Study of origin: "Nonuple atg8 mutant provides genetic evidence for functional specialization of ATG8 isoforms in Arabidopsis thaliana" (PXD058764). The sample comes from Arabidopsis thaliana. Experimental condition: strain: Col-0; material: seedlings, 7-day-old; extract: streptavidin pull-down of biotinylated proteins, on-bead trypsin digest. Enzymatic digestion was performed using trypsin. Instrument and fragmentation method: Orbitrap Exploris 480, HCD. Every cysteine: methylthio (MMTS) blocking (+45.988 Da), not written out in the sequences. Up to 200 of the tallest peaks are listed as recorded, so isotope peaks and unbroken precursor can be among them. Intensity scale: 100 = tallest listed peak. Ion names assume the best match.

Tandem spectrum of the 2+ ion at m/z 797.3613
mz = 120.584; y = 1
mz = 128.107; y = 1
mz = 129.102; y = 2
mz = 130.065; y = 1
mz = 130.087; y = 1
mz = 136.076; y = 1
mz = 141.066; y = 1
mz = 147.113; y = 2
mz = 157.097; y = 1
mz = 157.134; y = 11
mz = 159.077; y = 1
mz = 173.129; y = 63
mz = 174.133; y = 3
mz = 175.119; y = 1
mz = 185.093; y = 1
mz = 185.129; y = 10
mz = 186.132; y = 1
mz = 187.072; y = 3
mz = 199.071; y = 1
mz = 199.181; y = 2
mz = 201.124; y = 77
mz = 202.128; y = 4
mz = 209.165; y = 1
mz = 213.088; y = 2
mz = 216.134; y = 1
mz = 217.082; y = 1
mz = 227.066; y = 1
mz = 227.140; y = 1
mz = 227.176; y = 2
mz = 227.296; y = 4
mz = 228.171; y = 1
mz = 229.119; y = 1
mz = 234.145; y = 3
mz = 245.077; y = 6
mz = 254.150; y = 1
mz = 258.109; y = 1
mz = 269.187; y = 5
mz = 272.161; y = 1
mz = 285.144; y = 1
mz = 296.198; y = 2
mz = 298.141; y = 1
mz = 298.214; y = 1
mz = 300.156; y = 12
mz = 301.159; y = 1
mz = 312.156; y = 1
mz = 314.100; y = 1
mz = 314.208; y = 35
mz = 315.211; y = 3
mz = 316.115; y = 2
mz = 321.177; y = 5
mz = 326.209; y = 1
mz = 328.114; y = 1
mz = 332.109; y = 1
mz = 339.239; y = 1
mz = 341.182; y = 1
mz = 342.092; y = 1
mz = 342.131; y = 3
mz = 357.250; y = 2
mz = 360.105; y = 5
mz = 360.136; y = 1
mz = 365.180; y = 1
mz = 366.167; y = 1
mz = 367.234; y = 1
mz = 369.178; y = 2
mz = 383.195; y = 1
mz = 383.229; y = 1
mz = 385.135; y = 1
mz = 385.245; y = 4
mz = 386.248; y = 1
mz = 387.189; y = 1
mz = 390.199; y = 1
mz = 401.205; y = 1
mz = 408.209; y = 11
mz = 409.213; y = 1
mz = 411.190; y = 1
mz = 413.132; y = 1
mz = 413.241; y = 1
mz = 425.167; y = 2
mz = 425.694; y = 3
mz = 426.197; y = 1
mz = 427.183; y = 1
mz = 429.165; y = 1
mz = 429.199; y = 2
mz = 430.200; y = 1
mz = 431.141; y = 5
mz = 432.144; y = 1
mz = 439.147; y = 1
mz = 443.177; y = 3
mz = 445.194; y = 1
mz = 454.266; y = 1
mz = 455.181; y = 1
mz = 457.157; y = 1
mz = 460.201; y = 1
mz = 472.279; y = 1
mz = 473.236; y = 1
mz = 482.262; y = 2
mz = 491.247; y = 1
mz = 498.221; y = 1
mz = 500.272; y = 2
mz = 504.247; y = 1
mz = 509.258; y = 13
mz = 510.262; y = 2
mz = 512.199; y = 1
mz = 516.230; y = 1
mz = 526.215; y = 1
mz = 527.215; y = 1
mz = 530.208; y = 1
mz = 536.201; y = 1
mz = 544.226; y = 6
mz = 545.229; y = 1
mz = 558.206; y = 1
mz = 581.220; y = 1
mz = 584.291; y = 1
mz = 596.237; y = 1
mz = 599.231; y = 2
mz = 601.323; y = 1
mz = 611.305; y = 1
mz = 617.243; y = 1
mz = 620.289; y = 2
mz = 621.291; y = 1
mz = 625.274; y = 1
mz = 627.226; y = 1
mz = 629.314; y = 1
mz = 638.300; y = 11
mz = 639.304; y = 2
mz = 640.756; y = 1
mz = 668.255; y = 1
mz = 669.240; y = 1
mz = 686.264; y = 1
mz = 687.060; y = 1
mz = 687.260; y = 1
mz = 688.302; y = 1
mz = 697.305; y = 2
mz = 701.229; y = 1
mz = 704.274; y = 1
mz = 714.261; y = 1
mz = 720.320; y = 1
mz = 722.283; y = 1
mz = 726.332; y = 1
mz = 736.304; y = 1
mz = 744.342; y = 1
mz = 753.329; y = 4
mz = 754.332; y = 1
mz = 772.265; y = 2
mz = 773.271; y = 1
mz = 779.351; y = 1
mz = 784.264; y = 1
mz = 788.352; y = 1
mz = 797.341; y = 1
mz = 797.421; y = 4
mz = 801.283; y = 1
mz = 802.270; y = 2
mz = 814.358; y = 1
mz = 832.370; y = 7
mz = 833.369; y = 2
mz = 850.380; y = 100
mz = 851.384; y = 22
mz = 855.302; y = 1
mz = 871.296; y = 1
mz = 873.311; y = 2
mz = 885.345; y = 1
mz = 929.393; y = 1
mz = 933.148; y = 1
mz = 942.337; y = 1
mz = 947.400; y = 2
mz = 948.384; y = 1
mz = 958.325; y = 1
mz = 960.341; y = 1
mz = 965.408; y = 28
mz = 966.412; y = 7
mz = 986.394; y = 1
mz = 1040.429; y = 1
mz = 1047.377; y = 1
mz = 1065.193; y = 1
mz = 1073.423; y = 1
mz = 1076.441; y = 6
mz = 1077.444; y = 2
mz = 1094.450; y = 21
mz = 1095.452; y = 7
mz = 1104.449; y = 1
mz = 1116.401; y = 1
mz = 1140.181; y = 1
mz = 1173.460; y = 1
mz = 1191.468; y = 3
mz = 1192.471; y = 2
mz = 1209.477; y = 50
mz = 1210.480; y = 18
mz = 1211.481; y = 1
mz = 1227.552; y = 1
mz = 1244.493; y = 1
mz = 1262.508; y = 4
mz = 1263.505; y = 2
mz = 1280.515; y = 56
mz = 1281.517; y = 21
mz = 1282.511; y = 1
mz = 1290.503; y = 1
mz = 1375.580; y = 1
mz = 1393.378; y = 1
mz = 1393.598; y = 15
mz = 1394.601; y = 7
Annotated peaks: y1 (147.113), y2 (234.145), y3 (321.177), y4 (408.209), y5 (509.258), y6 (638.300), y7 (753.329), y8 (850.380), y8 2+ (425.694), y9 (965.408), y10 (1094.450), y11 (1209.477), y12 (1280.515), y12 2+ (640.756), y13 (1393.598), y13 2+ (697.305), b2 (201.124), b3 (314.208), b4 (385.245), b5 (500.272), b6 (629.314), b7 (744.342), y1-H2O (129.102), y1-NH3 (130.087), y2-H2O (216.134), y4-H2O (390.199), y5-H2O (491.247), y6-H2O (620.289), y7-NH3 (736.304), y8-H2O (832.370), y9-H2O (947.400), y9-NH3 (948.384), y10-H2O (1076.441), y11-H2O (1191.468), y11-H2O 2+ (596.237), y12-H2O (1262.508), y13-H2O (1375.580), y13-H2O 2+ (688.302), b3-H2O (296.198), b4-H2O (367.234), b5-H2O (482.262), b6-H2O (611.305), b7-H2O (726.332), a2 (173.129), a4 (357.250), a5 (472.279), a6 (601.323), p-H2O 2+ (788.352), int(LA-CO) (157.134), int(AD-CO) (159.077), int(DP-CO) (185.093), int(LA) (185.129), int(AD) (187.072), int(LL-CO) (199.181), int(DP) (213.088), int(DE-CO) (217.082), int(DE-H2O) (227.066), int(LL) (227.176), int(DE) (245.077), int(LLA) (298.214), int(LAD) (300.156), int(ADE) (316.115), int(DPD) (328.114), int(DED-H2O) (342.092), int(EDP) (342.131), int(DED) (360.105), int(LLAD) (413.241), int(LADE) (429.199), int(ADED) (431.141), int(PDET) (443.177), int(DEDP) (457.157), int(PDETS) (530.208), int(PDETSS) (617.243), a2 isotope (174.133), int(LA) isotope (186.132), b2 isotope (202.128), int(LAD) isotope (301.159), b3 isotope (315.211), b4 isotope (386.248), y4 isotope (409.213), y8 2+ isotope (426.197), int(LADE) isotope (430.200), int(ADED) isotope (432.144), y5 isotope (510.262), y6-H2O isotope (621.291), y6 isotope (639.304), y7 isotope (754.332), y8-H2O isotope (833.369), y8 isotope (851.384), y9 isotope (966.412), y10-H2O isotope (1077.444), y10 isotope (1095.452), y11-H2O isotope (1192.471), y11 isotope (1210.480), y11 2nd isotope (1211.481), y12-H2O isotope (1263.505), y12 isotope (1281.517), y12 2nd isotope (1282.511), y13 isotope (1394.601)
Match: SLLADEDPDETSSSK (confidence 99%)
Mods: none | Chemical formula: C64H104N16O31 | Matched intensity: 89% | Bond coverage: 13 of 14